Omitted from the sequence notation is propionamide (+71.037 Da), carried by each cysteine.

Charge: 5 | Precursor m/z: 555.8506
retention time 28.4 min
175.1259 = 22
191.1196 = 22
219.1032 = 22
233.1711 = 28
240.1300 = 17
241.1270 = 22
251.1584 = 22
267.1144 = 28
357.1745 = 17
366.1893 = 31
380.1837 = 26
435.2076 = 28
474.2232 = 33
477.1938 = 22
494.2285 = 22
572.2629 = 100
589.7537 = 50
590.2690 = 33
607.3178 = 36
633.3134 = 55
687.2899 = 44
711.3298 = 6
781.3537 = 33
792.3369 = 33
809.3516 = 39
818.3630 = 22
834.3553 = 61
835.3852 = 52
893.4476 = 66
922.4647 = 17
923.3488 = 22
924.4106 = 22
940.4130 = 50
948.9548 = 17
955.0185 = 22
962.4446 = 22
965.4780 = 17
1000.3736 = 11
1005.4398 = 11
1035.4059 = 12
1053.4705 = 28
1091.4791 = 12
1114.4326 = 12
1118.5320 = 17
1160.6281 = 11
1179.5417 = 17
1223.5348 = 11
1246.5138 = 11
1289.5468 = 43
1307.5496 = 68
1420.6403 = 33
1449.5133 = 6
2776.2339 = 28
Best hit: INELHEWMCQLESEKFDHMER
Reliability: 99%
Modifications: only the fixed ones; Molecular formula: C119H179N33O38S3; Precursor error: -3.0 ppm; Share of listed intensity explained: 35%; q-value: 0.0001; Protein match: Troponin T type 3a (skeletal, fast) (tnnt3a, A0A8C4NRE8); Protein positions: 232-252; Species: Dicentrarchus labrax; Neutral mass: 2774.217 Da
Annotated peaks: 435.2076 [y3]; 572.2629 [y4]; 687.2899 [y5]; 834.3553 [y6]; 962.4446 [y7]; 1091.4791 [y8]; 1307.5496 [y10]; 1420.6403 [y11]; 474.2232 [y11+++]; 357.1745 [b3]; 607.3178 [b5]; 1053.4705 [b8]; 1289.5468 [y10-H2O]

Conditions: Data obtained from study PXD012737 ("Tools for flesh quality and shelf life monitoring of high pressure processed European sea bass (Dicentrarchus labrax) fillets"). Material from Dicentrarchus labrax was analysed. The study tests how high pressure processing (600 MPa, 25 °C, 5 min) affects the quality and shelf life of European sea bass fillets stored at 2 °C, compared with unprocessed control fillets. Label-free SWATH-MS proteomics was run on pooled myofibrillar and sarcoplasmic protein extracts from control and processed fillets after short-term and long-term storage. Recorded for this sample: run type: pooled QC. The sample was digested using trypsin. Data were collected on TripleTOF 5600.